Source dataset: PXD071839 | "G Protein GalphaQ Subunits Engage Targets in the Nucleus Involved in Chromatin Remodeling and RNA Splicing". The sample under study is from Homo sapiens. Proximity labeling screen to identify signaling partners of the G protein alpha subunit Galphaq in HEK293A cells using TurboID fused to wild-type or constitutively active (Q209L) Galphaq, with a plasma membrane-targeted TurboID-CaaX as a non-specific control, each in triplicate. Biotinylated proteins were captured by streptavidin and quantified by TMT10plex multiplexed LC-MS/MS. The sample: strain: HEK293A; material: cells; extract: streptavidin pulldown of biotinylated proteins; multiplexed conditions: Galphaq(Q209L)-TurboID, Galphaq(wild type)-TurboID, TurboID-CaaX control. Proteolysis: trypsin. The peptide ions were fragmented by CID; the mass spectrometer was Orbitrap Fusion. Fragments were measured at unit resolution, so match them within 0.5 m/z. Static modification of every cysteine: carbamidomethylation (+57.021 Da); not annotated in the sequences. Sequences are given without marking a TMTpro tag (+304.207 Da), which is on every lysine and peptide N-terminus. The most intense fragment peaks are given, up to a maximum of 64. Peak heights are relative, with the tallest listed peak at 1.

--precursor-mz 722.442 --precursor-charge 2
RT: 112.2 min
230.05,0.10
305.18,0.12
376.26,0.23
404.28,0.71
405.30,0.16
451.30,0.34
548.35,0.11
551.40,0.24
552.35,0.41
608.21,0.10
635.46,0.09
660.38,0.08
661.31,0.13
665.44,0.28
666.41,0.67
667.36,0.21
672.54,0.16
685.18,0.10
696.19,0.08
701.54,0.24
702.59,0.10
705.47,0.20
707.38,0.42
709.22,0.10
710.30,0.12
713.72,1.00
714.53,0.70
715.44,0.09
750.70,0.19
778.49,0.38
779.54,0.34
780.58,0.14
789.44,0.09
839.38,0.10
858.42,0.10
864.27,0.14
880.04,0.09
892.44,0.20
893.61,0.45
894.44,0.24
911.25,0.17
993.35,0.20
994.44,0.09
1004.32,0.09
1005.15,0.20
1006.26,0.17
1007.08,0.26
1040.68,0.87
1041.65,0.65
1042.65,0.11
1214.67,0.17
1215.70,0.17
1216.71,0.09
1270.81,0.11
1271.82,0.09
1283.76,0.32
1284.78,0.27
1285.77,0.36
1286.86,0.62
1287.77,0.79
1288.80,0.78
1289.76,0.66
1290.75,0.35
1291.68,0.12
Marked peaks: a(1) = 376.26, b(1) = 404.28, b(1) 13C = 405.30, y(1) = 451.30, b(2) = 551.40, y(2) = 552.35, b(3) = 665.44, y(3) = 666.41, y(3) 13C = 667.36, precursor-18^2 = 713.72, b(4) = 778.49, y(4) = 779.54, y(4) 13C = 780.58, b(5) = 892.44, y(5) = 893.61, y(5) 13C = 894.44, y(6) = 1040.68, y(6) 13C = 1041.65
Suggested sequence: VFNINTK
Estimated confidence: 0.99
PTMs: only the fixed ones
Elemental formula: C54[13C]14H112N12[15N]4O17
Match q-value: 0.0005
Protein match: NEDD4-binding protein 2 (N4BP2, Q86UW6)
Taxon: Homo sapiens
Neutral mass: 1442.869 Da